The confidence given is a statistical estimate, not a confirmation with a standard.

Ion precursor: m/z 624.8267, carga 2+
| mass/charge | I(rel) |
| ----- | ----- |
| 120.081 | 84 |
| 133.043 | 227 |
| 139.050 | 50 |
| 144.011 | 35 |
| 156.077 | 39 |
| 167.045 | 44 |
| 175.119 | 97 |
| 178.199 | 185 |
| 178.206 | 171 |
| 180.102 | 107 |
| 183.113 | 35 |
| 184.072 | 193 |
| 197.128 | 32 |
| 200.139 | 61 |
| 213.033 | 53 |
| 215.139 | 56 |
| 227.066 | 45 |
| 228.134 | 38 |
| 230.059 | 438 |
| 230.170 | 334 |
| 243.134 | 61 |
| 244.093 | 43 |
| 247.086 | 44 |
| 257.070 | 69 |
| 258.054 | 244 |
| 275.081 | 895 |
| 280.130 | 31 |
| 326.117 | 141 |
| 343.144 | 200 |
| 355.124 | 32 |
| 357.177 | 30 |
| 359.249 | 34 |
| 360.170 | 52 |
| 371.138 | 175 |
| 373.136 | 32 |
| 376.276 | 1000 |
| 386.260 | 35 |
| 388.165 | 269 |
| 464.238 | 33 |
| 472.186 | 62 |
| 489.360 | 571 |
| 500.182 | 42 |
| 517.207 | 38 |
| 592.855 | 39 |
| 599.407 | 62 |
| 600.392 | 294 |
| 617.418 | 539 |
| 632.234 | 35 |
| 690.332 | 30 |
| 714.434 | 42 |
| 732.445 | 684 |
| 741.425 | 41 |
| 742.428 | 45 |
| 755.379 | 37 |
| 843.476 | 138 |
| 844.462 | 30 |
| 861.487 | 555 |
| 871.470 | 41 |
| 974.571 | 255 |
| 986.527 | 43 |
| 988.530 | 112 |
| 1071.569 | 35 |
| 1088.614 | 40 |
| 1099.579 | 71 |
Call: C[+57.0215]NLEDQIK[+229.1629] [almost certain]
Mods: carbamidomethylation on C1 and a TMT 6/10/11-plex tag on K8; Molecular formula: C49[13C]4H90N13[15N]O18S; Precursor error: +0.5 ppm; Explained intensity: 73%; Backbone bonds with an ion: 7 of 7
What each peak is:
y1 376.276
y2 489.360
y3 617.418
y4 732.445
y5 861.487
y6 974.571
y7 1088.614
b2 275.081
b3 388.165
b4 517.207
b5 632.234
y1-NH3 359.249
y3-H2O 599.407
y3-NH3 600.392
y4-H2O 714.434
y5-H2O 843.476
y5-NH3 844.462
b2-H2O 257.070
b2-NH3 258.054
b3-NH3 371.138
b4-NH3 500.182
a1 133.043
a2 247.086
a3 360.170
internal NL-CO 200.139
internal LE-CO 215.139
internal NL 228.134
internal LE 243.134
internal DQ 244.093
internal EDQ-H2O 355.124
internal NLE 357.177
internal EDQ 373.136
intact tag 230.170

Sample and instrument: Species of origin: Mus musculus. The sample: run type: fraction series; material: liver; genotype: Hlcs floxed; time: 24 h fasted; tmt mix: eGFP-injected control and iCre-injected Hlcs liver knockout; fraction: 4. The protease used was trypsin. How were the spectra acquired? On Orbitrap Fusion Lumos, using HCD.